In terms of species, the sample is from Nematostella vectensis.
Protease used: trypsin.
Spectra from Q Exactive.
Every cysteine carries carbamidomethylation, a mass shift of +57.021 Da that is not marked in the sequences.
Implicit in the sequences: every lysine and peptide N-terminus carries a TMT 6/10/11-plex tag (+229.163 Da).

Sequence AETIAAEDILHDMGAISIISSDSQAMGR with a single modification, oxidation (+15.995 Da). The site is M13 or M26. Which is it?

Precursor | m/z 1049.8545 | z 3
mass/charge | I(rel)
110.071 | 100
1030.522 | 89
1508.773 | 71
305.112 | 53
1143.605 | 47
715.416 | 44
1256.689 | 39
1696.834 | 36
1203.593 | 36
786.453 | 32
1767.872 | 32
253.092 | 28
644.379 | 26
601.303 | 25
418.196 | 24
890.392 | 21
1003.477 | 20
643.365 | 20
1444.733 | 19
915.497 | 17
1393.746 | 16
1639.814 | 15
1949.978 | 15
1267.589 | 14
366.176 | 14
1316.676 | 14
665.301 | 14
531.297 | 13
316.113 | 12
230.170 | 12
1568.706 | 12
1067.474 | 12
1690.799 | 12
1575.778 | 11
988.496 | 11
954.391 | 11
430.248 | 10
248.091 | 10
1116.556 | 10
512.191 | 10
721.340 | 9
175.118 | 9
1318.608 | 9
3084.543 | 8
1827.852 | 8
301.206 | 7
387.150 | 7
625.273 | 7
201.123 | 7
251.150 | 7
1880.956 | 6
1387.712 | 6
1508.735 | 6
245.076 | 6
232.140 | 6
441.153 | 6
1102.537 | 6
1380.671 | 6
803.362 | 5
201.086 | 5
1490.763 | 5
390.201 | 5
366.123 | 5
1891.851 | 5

The fragment evidence, b13 at 1639.814, b14 at 1696.834 and b15 at 1767.872, agrees with M26 but not with M13. The site turns out to be M26: AETIAAEDILHDMGAISIISSDSQAM[Oxidation]GR.

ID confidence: very high
Peak identities:
imm. H 110.071
b8 1030.522
b12 1508.773
b9 1143.605
b5 715.416
b10 1256.689
b14 1696.834
y12-CH4SO 1203.593
b6 786.453
b15 1767.872
internal HD 253.092
b4 644.379
y6-CH4SO 601.303
y9-CH4SO 890.392
y10-CH4SO 1003.477
y15-CH4SO 1444.733
b7 915.497
b11 1393.746
b13 1639.814
b17-H2O 1949.978
y12 1267.589
internal LHD 366.176
y13-CH4SO 1316.676
y6 665.301
b3 531.297
internal AED 316.113
whole tag 230.170
y10 1067.474
y17-CH4SO 1690.799
y16-CH4SO 1575.778
y9 954.391
b2 430.248
y11-CH4SO 1116.556
y1 175.118
y18-CH4SO 1827.852
b1 301.206
internal AAED 387.150
internal IS 201.123
internal LH 251.150
b16 1880.956
y14-CH4SO 1387.712
y15 1508.735
internal ED 245.076
y2 232.140
internal HDMG 441.153
y13 1380.671
y8-CH4SO 803.362
internal AE 201.086
b12-H2O 1490.763
y18 1891.851